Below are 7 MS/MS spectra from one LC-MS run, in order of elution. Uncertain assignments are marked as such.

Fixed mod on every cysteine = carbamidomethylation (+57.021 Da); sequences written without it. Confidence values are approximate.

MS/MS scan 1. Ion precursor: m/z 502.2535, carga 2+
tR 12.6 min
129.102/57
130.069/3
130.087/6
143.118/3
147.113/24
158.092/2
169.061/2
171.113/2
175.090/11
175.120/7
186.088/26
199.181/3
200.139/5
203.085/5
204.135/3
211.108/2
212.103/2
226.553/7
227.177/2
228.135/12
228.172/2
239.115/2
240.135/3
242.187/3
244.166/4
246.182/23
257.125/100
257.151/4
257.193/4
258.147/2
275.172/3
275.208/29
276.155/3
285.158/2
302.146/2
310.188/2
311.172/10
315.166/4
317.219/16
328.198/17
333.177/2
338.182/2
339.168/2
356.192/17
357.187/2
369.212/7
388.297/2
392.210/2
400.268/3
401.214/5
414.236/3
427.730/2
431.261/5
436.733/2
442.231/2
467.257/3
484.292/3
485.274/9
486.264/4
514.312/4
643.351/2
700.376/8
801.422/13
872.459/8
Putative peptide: MATGENPKR
Confidence in the match: fairly confident, 90%
Other candidates: nothing close
PTMs: none | Chemical formula: C40H70N14O14S | Protein's organism: Fervidobacterium pennivorans | Residues the ladder does not order: P7-K8
Peak annotations:
129.102/57 <n/a>
130.069/3 <n/a>
130.087/6 <n/a>
143.118/3 <n/a>
147.113/24 <n/a>
158.092/2 <y1-NH3+>
169.061/2 <n/a>
171.113/2 <n/a>
175.090/11 <a2+>
175.120/7 <y1+>
186.088/26 <n/a>
199.181/3 <n/a>
200.139/5 <n/a>
203.085/5 <b2+>
204.135/3 <n/a>
211.108/2 <n/a>
212.103/2 <n/a>
226.553/7 <n/a>
227.177/2 <n/a>
228.135/12 <n/a>
228.172/2 <n/a>
239.115/2 <n/a>
240.135/3 <n/a>
242.187/3 <n/a>
244.166/4 <n/a>
246.182/23 <n/a>
257.125/100 <n/a>
257.151/4 <n/a>
257.193/4 <n/a>
258.147/2 <n/a>
275.172/3 <n/a>
275.208/29 <n/a>
276.155/3 <n/a>
285.158/2 <n/a>
302.146/2 <n/a>
310.188/2 <n/a>
311.172/10 <n/a>
315.166/4 <n/a>
317.219/16 <n/a>
328.198/17 <n/a>
333.177/2 <n/a>
338.182/2 <n/a>
339.168/2 <n/a>
356.192/17 <n/a>
357.187/2 <n/a>
369.212/7 <n/a>
388.297/2 <n/a>
392.210/2 <y7-H2O++>
400.268/3 <y3+>
401.214/5 <y7++>
414.236/3 <n/a>
427.730/2 <y8-H2O++>
431.261/5 <n/a>
436.733/2 <y8++>
442.231/2 <n/a>
467.257/3 <n/a>
484.292/3 <n/a>
485.274/9 <n/a>
486.264/4 <n/a>
514.312/4 <y4+>
643.351/2 <y5+>
700.376/8 <y6+>
801.422/13 <y7+>
872.459/8 <y8+>

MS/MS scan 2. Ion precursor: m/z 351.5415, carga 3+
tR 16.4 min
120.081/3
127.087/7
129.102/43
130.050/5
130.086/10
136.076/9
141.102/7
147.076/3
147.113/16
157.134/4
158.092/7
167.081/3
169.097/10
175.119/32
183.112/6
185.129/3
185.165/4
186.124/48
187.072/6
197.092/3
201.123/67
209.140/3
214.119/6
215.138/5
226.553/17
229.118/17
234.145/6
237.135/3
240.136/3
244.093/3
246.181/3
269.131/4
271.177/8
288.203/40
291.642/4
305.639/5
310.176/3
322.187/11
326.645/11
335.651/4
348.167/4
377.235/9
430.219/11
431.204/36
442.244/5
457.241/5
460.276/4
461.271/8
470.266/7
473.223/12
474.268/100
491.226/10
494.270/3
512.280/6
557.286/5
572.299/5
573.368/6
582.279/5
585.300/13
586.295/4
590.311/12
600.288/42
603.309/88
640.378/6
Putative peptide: IADLKEHVK
Confidence in the match: fairly confident, 90%
Other candidates: nothing close
PTMs: none | Chemical formula: C47H81N13O14 | Protein's organism: Fervidobacterium pennivorans | Residues the ladder does not order: E6-H7
Peak annotations:
120.081/3 <n/a>
127.087/7 <n/a>
129.102/43 <y1-H2O+>
130.050/5 <n/a>
130.086/10 <y1-NH3+>
136.076/9 <n/a>
141.102/7 <n/a>
147.076/3 <n/a>
147.113/16 <y1+>
157.134/4 <a2+>
158.092/7 <n/a>
167.081/3 <n/a>
169.097/10 <n/a>
175.119/32 <n/a>
183.112/6 <n/a>
185.129/3 <b2+>
185.165/4 <n/a>
186.124/48 <n/a>
187.072/6 <n/a>
197.092/3 <n/a>
201.123/67 <n/a>
209.140/3 <n/a>
214.119/6 <n/a>
215.138/5 <n/a>
226.553/17 <n/a>
229.118/17 <n/a>
234.145/6 <n/a>
237.135/3 <n/a>
240.136/3 <n/a>
244.093/3 <n/a>
246.181/3 <y2+>
269.131/4 <n/a>
271.177/8 <n/a>
288.203/40 <n/a>
291.642/4 <n/a>
305.639/5 <n/a>
310.176/3 <n/a>
322.187/11 <n/a>
326.645/11 <n/a>
335.651/4 <n/a>
348.167/4 <n/a>
377.235/9 <y6++>
430.219/11 <n/a>
431.204/36 <n/a>
442.244/5 <n/a>
457.241/5 <n/a>
460.276/4 <n/a>
461.271/8 <n/a>
470.266/7 <y8++>
473.223/12 <n/a>
474.268/100 <n/a>
491.226/10 <n/a>
494.270/3 <y4-H2O+>
512.280/6 <y4+>
557.286/5 <n/a>
572.299/5 <n/a>
573.368/6 <n/a>
582.279/5 <n/a>
585.300/13 <n/a>
586.295/4 <n/a>
590.311/12 <n/a>
600.288/42 <n/a>
603.309/88 <n/a>
640.378/6 <y5+>

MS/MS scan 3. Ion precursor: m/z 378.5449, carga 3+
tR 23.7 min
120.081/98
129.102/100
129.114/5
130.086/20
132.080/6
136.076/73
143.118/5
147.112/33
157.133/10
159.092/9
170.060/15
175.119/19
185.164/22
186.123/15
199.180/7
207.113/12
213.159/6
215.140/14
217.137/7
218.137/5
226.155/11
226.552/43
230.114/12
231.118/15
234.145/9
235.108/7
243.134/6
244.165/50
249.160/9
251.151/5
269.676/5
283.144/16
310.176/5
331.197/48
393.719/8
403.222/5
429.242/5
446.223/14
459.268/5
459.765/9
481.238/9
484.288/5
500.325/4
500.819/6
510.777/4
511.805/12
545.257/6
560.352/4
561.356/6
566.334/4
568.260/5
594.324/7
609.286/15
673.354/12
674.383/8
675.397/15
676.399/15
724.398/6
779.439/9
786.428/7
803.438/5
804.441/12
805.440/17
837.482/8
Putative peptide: IYAIKDGEPK
Confidence in the match: tentative, 50%
Other candidates: IYALKDGEPK [tentative, 50%]
Peak annotations, taking the likeliest candidate:
120.081/98 <n/a>
129.102/100 <y1-H2O+>
129.114/5 <n/a>
130.086/20 <y1-NH3+>
132.080/6 <n/a>
136.076/73 <Imm-Y>
143.118/5 <n/a>
147.112/33 <y1+>
157.133/10 <n/a>
159.092/9 <n/a>
170.060/15 <n/a>
175.119/19 <n/a>
185.164/22 <n/a>
186.123/15 <n/a>
199.180/7 <n/a>
207.113/12 <n/a>
213.159/6 <n/a>
215.140/14 <n/a>
217.137/7 <n/a>
218.137/5 <n/a>
226.155/11 <y2-H2O+>
226.552/43 <n/a>
230.114/12 <n/a>
231.118/15 <n/a>
234.145/9 <n/a>
235.108/7 <n/a>
243.134/6 <n/a>
244.165/50 <y2+>
249.160/9 <a2+>
251.151/5 <n/a>
269.676/5 <n/a>
283.144/16 <n/a>
310.176/5 <n/a>
331.197/48 <n/a>
393.719/8 <y7++>
403.222/5 <n/a>
429.242/5 <y8++>
446.223/14 <n/a>
459.268/5 <n/a>
459.765/9 <n/a>
481.238/9 <n/a>
484.288/5 <n/a>
500.325/4 <n/a>
500.819/6 <n/a>
510.777/4 <y9++>
511.805/12 <n/a>
545.257/6 <y5+>
560.352/4 <n/a>
561.356/6 <n/a>
566.334/4 <n/a>
568.260/5 <n/a>
594.324/7 <n/a>
609.286/15 <n/a>
673.354/12 <y6+>
674.383/8 <n/a>
675.397/15 <n/a>
676.399/15 <n/a>
724.398/6 <n/a>
779.439/9 <n/a>
786.428/7 <y7+>
803.438/5 <n/a>
804.441/12 <n/a>
805.440/17 <n/a>
837.482/8 <n/a>

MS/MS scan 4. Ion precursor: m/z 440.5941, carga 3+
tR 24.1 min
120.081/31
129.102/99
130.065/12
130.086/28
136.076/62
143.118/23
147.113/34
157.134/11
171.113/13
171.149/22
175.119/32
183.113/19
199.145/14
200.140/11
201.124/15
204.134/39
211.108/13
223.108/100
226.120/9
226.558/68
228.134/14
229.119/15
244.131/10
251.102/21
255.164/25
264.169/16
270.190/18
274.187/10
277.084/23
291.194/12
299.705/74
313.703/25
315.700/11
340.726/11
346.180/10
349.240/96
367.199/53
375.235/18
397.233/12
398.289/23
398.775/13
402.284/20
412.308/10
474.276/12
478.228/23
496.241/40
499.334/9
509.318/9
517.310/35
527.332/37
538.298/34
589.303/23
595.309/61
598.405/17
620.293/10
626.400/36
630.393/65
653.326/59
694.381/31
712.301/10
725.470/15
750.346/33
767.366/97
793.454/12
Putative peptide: RLKEVVVEYGK
Confidence in the match: confident, 99%
Other candidates: nothing close
PTMs: none | Chemical formula: C60H102N16O17 | Protein's organism: Fervidobacterium pennivorans | Residues the ladder does not order: R1-L2
Peak annotations:
120.081/31 <n/a>
129.102/99 <y1-H2O+>
130.065/12 <n/a>
130.086/28 <y1-NH3+>
136.076/62 <Imm-Y>
143.118/23 <n/a>
147.113/34 <y1+>
157.134/11 <n/a>
171.113/13 <n/a>
171.149/22 <n/a>
175.119/32 <n/a>
183.113/19 <n/a>
199.145/14 <n/a>
200.140/11 <n/a>
201.124/15 <n/a>
204.134/39 <y2+>
211.108/13 <n/a>
223.108/100 <n/a>
226.120/9 <n/a>
226.558/68 <n/a>
228.134/14 <n/a>
229.119/15 <n/a>
244.131/10 <n/a>
251.102/21 <n/a>
255.164/25 <b4-H2O++>
264.169/16 <b4++>
270.190/18 <b2+>
274.187/10 <n/a>
277.084/23 <n/a>
291.194/12 <n/a>
299.705/74 <n/a>
313.703/25 <b5++>
315.700/11 <n/a>
340.726/11 <n/a>
346.180/10 <n/a>
349.240/96 <n/a>
367.199/53 <y3+>
375.235/18 <n/a>
397.233/12 <y7++>
398.289/23 <b3+>
398.775/13 <n/a>
402.284/20 <n/a>
412.308/10 <n/a>
474.276/12 <n/a>
478.228/23 <y4-H2O+>
496.241/40 <y4+>
499.334/9 <a4+>
509.318/9 <b4-H2O+>
517.310/35 <n/a>
527.332/37 <b4+>
538.298/34 <n/a>
589.303/23 <n/a>
595.309/61 <y5+>
598.405/17 <a5+>
620.293/10 <n/a>
626.400/36 <b5+>
630.393/65 <n/a>
653.326/59 <n/a>
694.381/31 <y6+>
712.301/10 <n/a>
725.470/15 <b6+>
750.346/33 <n/a>
767.366/97 <n/a>
793.454/12 <y7+>
Looks chimeric with: INDYTVR [z=2] - 175.119 = y1+, 228.134 = b2+, 274.187 = y2+, 375.235 = y3+, 538.298 = y4+, 653.326 = y5+, 767.366 = y6+

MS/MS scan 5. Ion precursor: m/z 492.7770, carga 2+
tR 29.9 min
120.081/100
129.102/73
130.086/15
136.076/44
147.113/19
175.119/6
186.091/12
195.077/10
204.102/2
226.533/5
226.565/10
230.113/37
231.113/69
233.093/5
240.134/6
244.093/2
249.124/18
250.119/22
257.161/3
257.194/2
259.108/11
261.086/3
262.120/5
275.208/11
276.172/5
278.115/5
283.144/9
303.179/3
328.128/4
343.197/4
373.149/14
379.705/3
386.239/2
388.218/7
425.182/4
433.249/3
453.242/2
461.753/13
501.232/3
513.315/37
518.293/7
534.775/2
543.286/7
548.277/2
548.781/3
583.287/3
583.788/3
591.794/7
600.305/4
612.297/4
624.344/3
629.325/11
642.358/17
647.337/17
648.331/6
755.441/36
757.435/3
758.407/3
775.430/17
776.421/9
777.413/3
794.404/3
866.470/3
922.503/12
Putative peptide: TQIEPIAGR
Confidence in the match: confident, 99%
Other candidates: nothing close
PTMs: none | Chemical formula: C42H73N13O14 | Protein's organism: Fervidobacterium pennivorans | Residues the ladder does not order: T1-Q2, P5-I6, A7-G8
Peak annotations:
120.081/100 <n/a>
129.102/73 <n/a>
130.086/15 <n/a>
136.076/44 <n/a>
147.113/19 <n/a>
175.119/6 <y1+>
186.091/12 <n/a>
195.077/10 <n/a>
204.102/2 <n/a>
226.533/5 <n/a>
226.565/10 <n/a>
230.113/37 <b2+>
231.113/69 <n/a>
233.093/5 <n/a>
240.134/6 <n/a>
244.093/2 <n/a>
249.124/18 <n/a>
250.119/22 <n/a>
257.161/3 <y5++>
257.194/2 <n/a>
259.108/11 <n/a>
261.086/3 <n/a>
262.120/5 <n/a>
275.208/11 <n/a>
276.172/5 <n/a>
278.115/5 <n/a>
283.144/9 <n/a>
303.179/3 <y3+>
328.128/4 <n/a>
343.197/4 <b3+>
373.149/14 <n/a>
379.705/3 <n/a>
386.239/2 <n/a>
388.218/7 <n/a>
425.182/4 <n/a>
433.249/3 <y8-H2O++>
453.242/2 <n/a>
461.753/13 <n/a>
501.232/3 <n/a>
513.315/37 <y5+>
518.293/7 <n/a>
534.775/2 <n/a>
543.286/7 <n/a>
548.277/2 <n/a>
548.781/3 <n/a>
583.287/3 <n/a>
583.788/3 <n/a>
591.794/7 <n/a>
600.305/4 <n/a>
612.297/4 <n/a>
624.344/3 <y6-H2O+>
629.325/11 <n/a>
642.358/17 <y6+>
647.337/17 <n/a>
648.331/6 <n/a>
755.441/36 <y7+>
757.435/3 <n/a>
758.407/3 <n/a>
775.430/17 <n/a>
776.421/9 <n/a>
777.413/3 <n/a>
794.404/3 <n/a>
866.470/3 <y8-NH3+>
922.503/12 <n/a>

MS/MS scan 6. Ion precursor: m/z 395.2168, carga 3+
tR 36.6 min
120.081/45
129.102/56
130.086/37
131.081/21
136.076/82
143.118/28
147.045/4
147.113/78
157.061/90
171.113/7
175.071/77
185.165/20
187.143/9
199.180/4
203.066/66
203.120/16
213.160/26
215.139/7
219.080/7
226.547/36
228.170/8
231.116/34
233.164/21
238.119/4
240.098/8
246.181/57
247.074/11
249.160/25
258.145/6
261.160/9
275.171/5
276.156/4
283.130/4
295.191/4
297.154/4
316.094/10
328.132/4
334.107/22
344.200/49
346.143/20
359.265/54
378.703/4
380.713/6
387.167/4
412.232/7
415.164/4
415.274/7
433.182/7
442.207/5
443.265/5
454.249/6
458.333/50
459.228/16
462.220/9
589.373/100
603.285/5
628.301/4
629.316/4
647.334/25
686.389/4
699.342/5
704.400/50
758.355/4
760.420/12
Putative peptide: YIFLGKGEEK
Confidence in the match: confident, 99%
Other candidates: nothing close
PTMs: none | Chemical formula: C56H86N12O16 | Protein's organism: Fervidobacterium pennivorans | Residues the ladder does not order: Y1-I2, G5-K6, G7-E8
Peak annotations:
120.081/45 <Imm-F>
129.102/56 <y1-H2O+>
130.086/37 <y1-NH3+>
131.081/21 <n/a>
136.076/82 <Imm-Y>
143.118/28 <n/a>
147.045/4 <n/a>
147.113/78 <y1+>
157.061/90 <n/a>
171.113/7 <n/a>
175.071/77 <n/a>
185.165/20 <n/a>
187.143/9 <n/a>
199.180/4 <n/a>
203.066/66 <n/a>
203.120/16 <n/a>
213.160/26 <n/a>
215.139/7 <n/a>
219.080/7 <n/a>
226.547/36 <n/a>
228.170/8 <n/a>
231.116/34 <n/a>
233.164/21 <n/a>
238.119/4 <n/a>
240.098/8 <n/a>
246.181/57 <n/a>
247.074/11 <n/a>
249.160/25 <a2+>
258.145/6 <y2-H2O+>
261.160/9 <n/a>
275.171/5 <n/a>
276.156/4 <y2+>
283.130/4 <n/a>
295.191/4 <n/a>
297.154/4 <n/a>
316.094/10 <n/a>
328.132/4 <n/a>
334.107/22 <n/a>
344.200/49 <n/a>
346.143/20 <n/a>
359.265/54 <n/a>
378.703/4 <n/a>
380.713/6 <y7++>
387.167/4 <n/a>
412.232/7 <n/a>
415.164/4 <n/a>
415.274/7 <n/a>
433.182/7 <n/a>
442.207/5 <n/a>
443.265/5 <n/a>
454.249/6 <y8++>
458.333/50 <n/a>
459.228/16 <n/a>
462.220/9 <y4+>
589.373/100 <n/a>
603.285/5 <n/a>
628.301/4 <n/a>
629.316/4 <n/a>
647.334/25 <y6+>
686.389/4 <n/a>
699.342/5 <n/a>
704.400/50 <n/a>
758.355/4 <n/a>
760.420/12 <y7+>

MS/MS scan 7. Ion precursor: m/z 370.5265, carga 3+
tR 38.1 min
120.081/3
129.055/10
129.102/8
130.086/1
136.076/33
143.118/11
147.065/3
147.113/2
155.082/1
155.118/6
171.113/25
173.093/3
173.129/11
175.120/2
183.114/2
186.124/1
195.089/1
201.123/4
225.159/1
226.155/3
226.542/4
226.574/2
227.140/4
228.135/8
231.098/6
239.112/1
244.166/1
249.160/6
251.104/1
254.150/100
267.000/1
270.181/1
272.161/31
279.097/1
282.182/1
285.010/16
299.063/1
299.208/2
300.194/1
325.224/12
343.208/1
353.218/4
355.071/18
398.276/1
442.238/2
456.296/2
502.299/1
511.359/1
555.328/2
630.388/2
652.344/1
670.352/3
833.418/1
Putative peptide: YLYDLGHTK
Confidence in the match: fairly confident, 90%
Other candidates: nothing close
PTMs: none | Chemical formula: C52H76N12O15 | Protein's organism: Fervidobacterium pennivorans | Residues the ladder does not order: Y1-L2, G6-T8
Peak annotations:
120.081/3 <n/a>
129.055/10 <n/a>
129.102/8 <y1-H2O+>
130.086/1 <y1-NH3+>
136.076/33 <Imm-Y>
143.118/11 <n/a>
147.065/3 <n/a>
147.113/2 <y1+>
155.082/1 <n/a>
155.118/6 <n/a>
171.113/25 <n/a>
173.093/3 <n/a>
173.129/11 <n/a>
175.120/2 <n/a>
183.114/2 <n/a>
186.124/1 <n/a>
195.089/1 <n/a>
201.123/4 <n/a>
225.159/1 <n/a>
226.155/3 <n/a>
226.542/4 <n/a>
226.574/2 <n/a>
227.140/4 <n/a>
228.135/8 <n/a>
231.098/6 <n/a>
239.112/1 <n/a>
244.166/1 <n/a>
249.160/6 <a2+>
251.104/1 <n/a>
254.150/100 <n/a>
267.000/1 <n/a>
270.181/1 <n/a>
272.161/31 <n/a>
279.097/1 <n/a>
282.182/1 <n/a>
285.010/16 <n/a>
299.063/1 <n/a>
299.208/2 <n/a>
300.194/1 <n/a>
325.224/12 <n/a>
343.208/1 <n/a>
353.218/4 <n/a>
355.071/18 <n/a>
398.276/1 <n/a>
442.238/2 <y4+>
456.296/2 <n/a>
502.299/1 <n/a>
511.359/1 <n/a>
555.328/2 <y5+>
630.388/2 <n/a>
652.344/1 <y6-H2O+>
670.352/3 <y6+>
833.418/1 <y7+>

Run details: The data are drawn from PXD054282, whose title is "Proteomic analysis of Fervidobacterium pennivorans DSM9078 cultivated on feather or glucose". This one is from Fervidobacterium pennivorans DSM 9078. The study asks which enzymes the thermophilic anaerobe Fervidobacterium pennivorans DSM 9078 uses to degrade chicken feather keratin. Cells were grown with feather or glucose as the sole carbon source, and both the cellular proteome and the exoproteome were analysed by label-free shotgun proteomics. Sample details: strain: DSM 9078; genome: CP003260. Proteolysis was carried out with trypsin. These spectra were measured on Orbitrap Exploris 480.